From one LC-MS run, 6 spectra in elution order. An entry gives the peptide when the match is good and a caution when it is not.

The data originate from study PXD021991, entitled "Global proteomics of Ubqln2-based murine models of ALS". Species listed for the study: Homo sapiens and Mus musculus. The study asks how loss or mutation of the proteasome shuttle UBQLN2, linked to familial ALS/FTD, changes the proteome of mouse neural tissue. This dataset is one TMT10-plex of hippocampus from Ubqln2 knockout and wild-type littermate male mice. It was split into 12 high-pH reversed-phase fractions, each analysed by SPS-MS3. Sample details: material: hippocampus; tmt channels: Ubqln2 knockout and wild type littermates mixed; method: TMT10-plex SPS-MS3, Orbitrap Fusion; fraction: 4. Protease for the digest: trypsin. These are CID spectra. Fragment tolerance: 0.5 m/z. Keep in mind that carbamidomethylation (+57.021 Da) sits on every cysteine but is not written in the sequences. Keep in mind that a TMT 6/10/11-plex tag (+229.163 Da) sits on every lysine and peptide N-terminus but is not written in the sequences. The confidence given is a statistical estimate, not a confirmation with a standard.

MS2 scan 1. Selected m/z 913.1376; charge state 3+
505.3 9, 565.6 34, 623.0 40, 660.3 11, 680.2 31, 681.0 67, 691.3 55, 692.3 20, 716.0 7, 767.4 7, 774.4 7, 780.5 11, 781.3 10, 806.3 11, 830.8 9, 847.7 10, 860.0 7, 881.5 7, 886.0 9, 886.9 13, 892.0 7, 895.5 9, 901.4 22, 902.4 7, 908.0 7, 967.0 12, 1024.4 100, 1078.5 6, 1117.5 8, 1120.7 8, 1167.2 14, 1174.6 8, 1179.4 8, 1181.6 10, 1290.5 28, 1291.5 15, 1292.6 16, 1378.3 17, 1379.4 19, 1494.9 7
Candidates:
1) DQALKDDDAETGLTDGEEK	99%
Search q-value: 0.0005
Ions assigned: 505.3 y2+; 565.6 b6++; 623.0 b7++; 680.2 b8++; 691.3 y4+; 692.3 y4+ isotope; 716.0 b9++; 780.5 b10++; 806.3 y5+; 830.8 b11++; 967.0 b14++; 1024.4 b15++; 1117.5 b17++; 1181.6 b18++; 1290.5 y10-NH3+; 1291.5 y10-NH3+ isotope

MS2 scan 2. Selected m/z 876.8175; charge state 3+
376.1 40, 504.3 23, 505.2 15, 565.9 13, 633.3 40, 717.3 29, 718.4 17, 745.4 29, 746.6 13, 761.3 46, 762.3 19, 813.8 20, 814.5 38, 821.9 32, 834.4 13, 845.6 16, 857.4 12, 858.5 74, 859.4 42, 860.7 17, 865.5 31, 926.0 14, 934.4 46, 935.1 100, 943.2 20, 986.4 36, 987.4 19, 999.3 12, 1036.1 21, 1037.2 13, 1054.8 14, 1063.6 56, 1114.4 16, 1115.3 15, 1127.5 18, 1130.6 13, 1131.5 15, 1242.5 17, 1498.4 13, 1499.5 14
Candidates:
1) SDLSLIQQQQQQQLQEQK	99%
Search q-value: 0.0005
Ions assigned: 376.1 y1+; 504.3 y2+; 565.9 y7++; 633.3 y3+; 717.3 a5+; 745.4 b5+; 746.6 b5+ isotope; 761.3 y4+; 762.3 y4+ isotope; 813.8 b12++; 821.9 y11++; 857.4 y5-NH3+; 858.5 b6+; 859.4 b6+ isotope; 934.4 b14++; 986.4 b7+; 987.4 b7+ isotope; 999.3 y14++; 1114.4 b8+; 1127.5 b17++; 1130.6 y7+; 1242.5 b9+

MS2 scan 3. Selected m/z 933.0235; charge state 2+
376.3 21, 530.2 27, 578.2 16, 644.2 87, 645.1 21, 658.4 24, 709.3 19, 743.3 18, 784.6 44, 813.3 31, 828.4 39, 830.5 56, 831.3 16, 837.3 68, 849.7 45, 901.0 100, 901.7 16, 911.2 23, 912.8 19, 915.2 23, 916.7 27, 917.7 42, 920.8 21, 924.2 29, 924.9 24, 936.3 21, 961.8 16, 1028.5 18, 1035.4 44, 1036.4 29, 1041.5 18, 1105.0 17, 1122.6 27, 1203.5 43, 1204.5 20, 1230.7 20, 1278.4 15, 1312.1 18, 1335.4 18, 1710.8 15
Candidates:
1) GSFGMQVVSVGGPGK	99%
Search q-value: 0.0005
Ions assigned: 376.3 y1+; 530.2 y3+; 578.2 b4+; 644.2 y5+; 645.1 y5+ isotope; 709.3 b5+; 743.3 y6+; 813.3 y7-NH3+; 830.5 y7+; 831.3 y7+ isotope; 837.3 b6+; 924.2 prec-H2O++; 924.9 prec-NH3++; 936.3 b7+; 1028.5 y9+; 1035.4 b8+; 1036.4 b8+ isotope; 1122.6 b9+; 1203.5 b10-H2O+; 1278.4 b11+; 1335.4 b12+

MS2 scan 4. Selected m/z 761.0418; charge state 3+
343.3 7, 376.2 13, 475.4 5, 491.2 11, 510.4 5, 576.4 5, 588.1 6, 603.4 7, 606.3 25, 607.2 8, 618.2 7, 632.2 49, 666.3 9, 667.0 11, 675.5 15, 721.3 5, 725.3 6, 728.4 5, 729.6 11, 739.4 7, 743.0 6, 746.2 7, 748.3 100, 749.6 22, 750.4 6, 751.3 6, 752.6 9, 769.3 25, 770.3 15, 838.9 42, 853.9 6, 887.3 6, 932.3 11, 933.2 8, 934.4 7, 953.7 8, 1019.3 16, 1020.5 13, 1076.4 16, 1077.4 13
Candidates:
1) IPTYEDQWSYYDDK	99%
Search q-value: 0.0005
Ions assigned: 343.3 b1+; 376.2 y1+; 491.2 y2+; 588.1 y3-H2O+; 603.4 y7++; 606.3 y3+; 607.2 y3+ isotope; 632.2 b8++; 666.3 b9-H2O++; 675.5 b9++; 748.3 b10-H2O++; 769.3 y4+; 770.3 y4+ isotope; 838.9 b11++; 932.3 y5+; 933.2 y5+ isotope; 953.7 b13++; 1019.3 y6+; 1020.5 y6+ isotope; 1076.4 b7+; 1077.4 b7+ isotope

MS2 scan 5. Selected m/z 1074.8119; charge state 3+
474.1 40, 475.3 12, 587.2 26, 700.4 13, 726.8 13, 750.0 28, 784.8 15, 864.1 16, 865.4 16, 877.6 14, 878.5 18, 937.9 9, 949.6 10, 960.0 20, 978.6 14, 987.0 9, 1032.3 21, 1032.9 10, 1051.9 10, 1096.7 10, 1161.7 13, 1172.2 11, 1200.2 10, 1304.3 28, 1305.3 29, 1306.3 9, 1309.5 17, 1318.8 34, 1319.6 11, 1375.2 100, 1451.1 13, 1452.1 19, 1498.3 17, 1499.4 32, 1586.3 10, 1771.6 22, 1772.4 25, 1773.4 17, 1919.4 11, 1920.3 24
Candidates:
1) DEPEPNACEQVSWFPECTTEIPDSR	90%
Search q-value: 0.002
Ions assigned: 474.1 y4+ or b2+; 587.2 y5+; 700.4 b10++ or b4+; 750.0 b11++; 960.0 b14++; 1304.3 y11+; 1305.3 y11+ isotope; 1309.5 b20-H2O++; 1318.8 b20++; 1375.2 y23++ or b21++; 1771.6 b13+; 1772.4 b13+ isotope

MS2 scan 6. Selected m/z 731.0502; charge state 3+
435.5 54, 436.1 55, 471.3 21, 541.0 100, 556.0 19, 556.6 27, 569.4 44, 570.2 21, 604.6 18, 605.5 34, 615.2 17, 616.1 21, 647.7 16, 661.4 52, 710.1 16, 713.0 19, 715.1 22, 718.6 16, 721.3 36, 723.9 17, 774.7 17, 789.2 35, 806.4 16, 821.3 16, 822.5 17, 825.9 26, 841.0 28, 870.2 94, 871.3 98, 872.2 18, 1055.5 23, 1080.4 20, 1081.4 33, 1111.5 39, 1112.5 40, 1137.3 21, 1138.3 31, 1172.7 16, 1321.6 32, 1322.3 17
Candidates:
1) ASLNPNDLGPLPPGWEER	60%
Ions assigned: 435.5 y7++; 471.3 b7++; 541.0 y9++; 556.6 b9++; 569.4 y10++; 604.6 b10++; 615.2 b4+; 661.4 b11++; 710.1 b12++; 789.2 y14++; 870.2 y7+; 1080.4 y9+; 1111.5 b9+; 1321.6 b11+